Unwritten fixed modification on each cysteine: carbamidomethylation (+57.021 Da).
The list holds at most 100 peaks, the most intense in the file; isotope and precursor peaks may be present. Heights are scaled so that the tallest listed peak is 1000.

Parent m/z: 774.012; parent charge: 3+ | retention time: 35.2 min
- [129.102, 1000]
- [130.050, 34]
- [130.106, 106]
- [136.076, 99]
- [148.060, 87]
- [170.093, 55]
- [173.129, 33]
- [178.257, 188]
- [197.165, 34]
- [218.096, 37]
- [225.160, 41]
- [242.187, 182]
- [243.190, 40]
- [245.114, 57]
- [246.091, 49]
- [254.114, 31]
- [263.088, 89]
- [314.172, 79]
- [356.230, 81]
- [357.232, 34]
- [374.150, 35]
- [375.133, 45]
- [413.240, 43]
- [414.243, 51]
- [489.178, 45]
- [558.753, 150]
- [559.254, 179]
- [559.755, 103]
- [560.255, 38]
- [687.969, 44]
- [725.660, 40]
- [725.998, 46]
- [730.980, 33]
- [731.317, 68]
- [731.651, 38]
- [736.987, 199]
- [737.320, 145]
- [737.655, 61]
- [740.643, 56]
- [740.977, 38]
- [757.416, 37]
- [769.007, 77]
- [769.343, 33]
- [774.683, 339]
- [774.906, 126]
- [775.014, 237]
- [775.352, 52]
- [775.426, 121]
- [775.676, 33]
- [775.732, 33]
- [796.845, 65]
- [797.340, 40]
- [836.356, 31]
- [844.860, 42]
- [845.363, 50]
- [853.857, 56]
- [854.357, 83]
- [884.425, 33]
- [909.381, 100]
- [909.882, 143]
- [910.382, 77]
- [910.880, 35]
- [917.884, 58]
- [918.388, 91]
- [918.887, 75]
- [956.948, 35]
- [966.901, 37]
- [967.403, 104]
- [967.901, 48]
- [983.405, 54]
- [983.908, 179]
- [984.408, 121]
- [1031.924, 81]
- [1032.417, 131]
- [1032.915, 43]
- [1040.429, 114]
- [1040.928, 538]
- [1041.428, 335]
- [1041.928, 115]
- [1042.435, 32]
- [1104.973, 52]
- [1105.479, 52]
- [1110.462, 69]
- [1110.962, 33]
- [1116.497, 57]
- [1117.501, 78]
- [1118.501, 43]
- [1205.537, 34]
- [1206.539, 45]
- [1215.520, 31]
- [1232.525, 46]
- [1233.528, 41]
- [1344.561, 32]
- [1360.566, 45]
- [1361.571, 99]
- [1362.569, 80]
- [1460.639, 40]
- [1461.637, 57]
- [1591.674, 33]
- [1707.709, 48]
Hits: {"LKNMQDMVEDYRNKYEDE": "strong, 90%"}
Mods: none; Chemical formula: C97H150N26O36S2; Calculated mass: 2319.0147 Da; Explained intensity: 16%; Backbone bonds with an ion: 6 of 17; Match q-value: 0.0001; Organism: Homo sapiens; Measured neutral mass: 2319.014 Da; Stretches of unproven order: L1-K2, M4-V8, E9-D10, Y11-E16
Peaks accounted for:
mz,ion
148.06,y1
263.09,y2
1116.50,y8
558.75,y8^2
1360.57,y10
242.19,b2
356.23,b3
130.05,y1-H2O
225.16,b2-NH3
136.08,immonium Y
243.19,b2 M+1
357.23,b3 M+1
559.25,y8^2 M+1
559.76,y8^2 M+2
560.26,y8^2 M+3
1117.50,y8 M+1
1118.50,y8 M+2

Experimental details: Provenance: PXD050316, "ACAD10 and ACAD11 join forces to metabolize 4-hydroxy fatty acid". Organism of origin: Homo sapiens. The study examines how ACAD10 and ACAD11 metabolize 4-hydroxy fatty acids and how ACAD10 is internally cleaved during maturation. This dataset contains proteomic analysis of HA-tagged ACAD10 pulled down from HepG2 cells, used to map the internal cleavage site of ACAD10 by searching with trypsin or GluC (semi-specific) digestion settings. Sample conditions: material: cell lysate affinity pull-down; extract: anti-HA pull-down. Proteolytic enzyme: Glu-C. Mass spectrometer Orbitrap Fusion Lumos, fragmentation HCD.